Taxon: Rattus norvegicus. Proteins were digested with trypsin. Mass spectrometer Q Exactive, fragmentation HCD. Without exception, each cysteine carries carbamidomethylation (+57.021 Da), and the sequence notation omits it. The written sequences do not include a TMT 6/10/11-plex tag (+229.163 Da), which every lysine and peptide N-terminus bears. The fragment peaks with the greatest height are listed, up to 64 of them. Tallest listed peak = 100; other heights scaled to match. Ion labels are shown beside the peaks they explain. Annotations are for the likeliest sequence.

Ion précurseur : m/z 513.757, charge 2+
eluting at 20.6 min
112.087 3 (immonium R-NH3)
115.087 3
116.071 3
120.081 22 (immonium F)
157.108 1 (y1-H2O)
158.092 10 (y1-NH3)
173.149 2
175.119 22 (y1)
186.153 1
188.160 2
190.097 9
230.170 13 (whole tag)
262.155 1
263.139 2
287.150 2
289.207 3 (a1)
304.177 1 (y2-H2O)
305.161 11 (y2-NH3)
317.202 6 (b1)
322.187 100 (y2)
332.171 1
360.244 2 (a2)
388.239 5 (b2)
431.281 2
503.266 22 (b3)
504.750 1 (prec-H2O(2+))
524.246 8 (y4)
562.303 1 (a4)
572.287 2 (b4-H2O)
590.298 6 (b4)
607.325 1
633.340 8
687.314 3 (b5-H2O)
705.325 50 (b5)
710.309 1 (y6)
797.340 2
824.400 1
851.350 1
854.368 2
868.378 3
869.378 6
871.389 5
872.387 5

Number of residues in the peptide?
Length: 7 residues.

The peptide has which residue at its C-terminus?
It is arginine (R).

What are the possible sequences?
SADSDFR (99%)